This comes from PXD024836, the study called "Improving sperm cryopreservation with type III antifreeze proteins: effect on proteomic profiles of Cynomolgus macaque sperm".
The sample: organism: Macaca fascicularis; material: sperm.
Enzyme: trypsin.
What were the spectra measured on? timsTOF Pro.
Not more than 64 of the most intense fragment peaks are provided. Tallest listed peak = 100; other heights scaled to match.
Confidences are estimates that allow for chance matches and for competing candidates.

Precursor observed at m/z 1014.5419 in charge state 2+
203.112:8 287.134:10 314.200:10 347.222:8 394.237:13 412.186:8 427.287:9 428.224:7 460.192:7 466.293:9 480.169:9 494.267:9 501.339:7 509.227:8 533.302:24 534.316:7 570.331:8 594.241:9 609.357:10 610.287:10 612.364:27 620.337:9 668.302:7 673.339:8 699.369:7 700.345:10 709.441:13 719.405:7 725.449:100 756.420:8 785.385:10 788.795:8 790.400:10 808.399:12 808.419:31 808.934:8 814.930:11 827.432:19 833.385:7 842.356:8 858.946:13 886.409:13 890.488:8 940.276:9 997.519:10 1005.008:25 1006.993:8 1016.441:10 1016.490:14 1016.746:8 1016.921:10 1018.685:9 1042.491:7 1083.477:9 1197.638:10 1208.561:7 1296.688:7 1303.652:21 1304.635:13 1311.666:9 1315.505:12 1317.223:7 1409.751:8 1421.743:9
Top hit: LLVTGQIPTEEQVSWLSK - 0.90
PTMs: none | Molecular formula: C92H150N22O29 | Monoisotopic mass: 2027.0939 Da | Bond coverage: 7 of 17 | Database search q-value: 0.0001 | Neutral mass: 2027.069 Da
Ion assignments: 347.222 y3, 533.302 y4, 620.337 y5, 719.405 y6, 1303.652 y11, 427.287 b4, 612.364 b6, 725.449 b7, 700.345 y12-NH3++, 466.293 b5-H2O, 287.134 TGQ internal